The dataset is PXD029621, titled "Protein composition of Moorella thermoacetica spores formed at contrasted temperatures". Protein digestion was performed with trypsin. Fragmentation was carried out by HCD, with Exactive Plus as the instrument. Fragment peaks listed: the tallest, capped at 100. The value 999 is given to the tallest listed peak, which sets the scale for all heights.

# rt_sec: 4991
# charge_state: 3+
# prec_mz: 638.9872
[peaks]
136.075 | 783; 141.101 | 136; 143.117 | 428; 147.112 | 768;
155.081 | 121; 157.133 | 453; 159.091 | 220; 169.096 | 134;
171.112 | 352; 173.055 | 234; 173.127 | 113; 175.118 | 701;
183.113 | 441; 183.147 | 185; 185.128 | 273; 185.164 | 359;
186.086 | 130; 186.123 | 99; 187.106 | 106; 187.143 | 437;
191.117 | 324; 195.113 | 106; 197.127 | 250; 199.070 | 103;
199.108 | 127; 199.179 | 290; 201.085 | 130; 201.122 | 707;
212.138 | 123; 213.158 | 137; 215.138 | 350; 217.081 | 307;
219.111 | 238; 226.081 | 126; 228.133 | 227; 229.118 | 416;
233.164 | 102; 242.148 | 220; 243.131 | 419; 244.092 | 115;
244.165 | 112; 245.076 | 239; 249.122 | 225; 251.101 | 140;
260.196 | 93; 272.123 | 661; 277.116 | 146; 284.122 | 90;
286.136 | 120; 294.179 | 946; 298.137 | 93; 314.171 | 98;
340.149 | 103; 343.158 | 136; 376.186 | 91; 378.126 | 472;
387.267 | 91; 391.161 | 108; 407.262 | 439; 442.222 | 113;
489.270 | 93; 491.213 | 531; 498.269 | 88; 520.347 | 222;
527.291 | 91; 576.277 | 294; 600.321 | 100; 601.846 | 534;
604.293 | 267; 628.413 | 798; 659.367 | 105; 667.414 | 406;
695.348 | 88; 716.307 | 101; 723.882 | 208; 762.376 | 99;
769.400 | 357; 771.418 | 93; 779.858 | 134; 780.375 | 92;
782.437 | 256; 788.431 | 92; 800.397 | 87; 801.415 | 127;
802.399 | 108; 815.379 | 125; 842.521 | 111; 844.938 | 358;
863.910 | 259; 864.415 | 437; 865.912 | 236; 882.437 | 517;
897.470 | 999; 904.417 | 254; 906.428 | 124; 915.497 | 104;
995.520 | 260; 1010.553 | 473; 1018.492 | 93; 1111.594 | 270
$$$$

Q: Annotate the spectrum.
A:
| m/z | ion |
|---|---|
| 147.112 | y1 +K |
| 294.179 | y2 +F |
| 407.262 | y3 +I |
| 520.347 | y4 +I |
| 667.414 | y5 +F |
| 782.437 | y6 +D |
| 897.470 | y7 +D |
| 1010.553 | y8 +I |
| 1111.594 | y9 +T |
| 173.055 | b2 +GD |
| 272.123 | b3 +V |
| 343.158 | b4 +A |
| 286.136 | int DVA |
| 376.186 | int DFI |
| 378.126 | int DDF |
| 391.161 | int FEN |
| 489.270 | int DFII |
| 491.213 | int IDDF |

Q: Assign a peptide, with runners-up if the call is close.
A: GDVAFENATIDDFIIFK
Match confidence: 99%

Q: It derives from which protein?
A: Glutamate--tRNA ligase (gltX, Q2RJE3), residues 172 to 188 (shared; other genes: 1).